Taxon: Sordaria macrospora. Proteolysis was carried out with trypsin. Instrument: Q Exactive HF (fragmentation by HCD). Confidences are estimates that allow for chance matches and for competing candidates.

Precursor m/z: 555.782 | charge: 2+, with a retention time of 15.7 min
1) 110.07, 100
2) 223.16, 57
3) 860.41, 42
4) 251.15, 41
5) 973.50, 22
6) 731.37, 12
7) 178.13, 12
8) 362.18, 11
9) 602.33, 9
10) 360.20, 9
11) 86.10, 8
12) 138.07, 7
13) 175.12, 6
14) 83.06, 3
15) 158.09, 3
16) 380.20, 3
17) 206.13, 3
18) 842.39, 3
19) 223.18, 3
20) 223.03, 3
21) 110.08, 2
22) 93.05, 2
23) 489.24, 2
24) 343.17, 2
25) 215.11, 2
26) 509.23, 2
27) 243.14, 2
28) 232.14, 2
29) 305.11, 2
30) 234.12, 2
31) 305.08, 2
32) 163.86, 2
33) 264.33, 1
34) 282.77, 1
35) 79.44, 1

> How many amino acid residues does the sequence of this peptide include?
Its length is 9 residues.

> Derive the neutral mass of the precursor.
The m/z less the proton mass (1.00728), all multiplied by 2, is 1109.549 Da.

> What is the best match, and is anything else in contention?
HLEELEQGR
Assignment confidence: 99%

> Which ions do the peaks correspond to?
m/z 86.10: immonium L/I
m/z 110.07: immonium H
m/z 158.09: y(1)-NH3
m/z 175.12: y(1)
m/z 215.11: y(2)-NH3
m/z 223.16: a(2)
m/z 232.14: y(2)
m/z 243.14: LE internal
m/z 251.15: b(2)
m/z 343.17: y(3)-NH3
m/z 360.20: y(3)
m/z 362.18: b(3)-H2O
m/z 380.20: b(3)
m/z 489.24: y(4)
m/z 509.23: b(4)
m/z 602.33: y(5)
m/z 731.37: y(6)
m/z 842.39: y(7)-H2O
m/z 860.41: y(7)
m/z 973.50: y(8)

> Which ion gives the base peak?
m/z 110.07 represents immonium H, namely the immonium ion of histidine.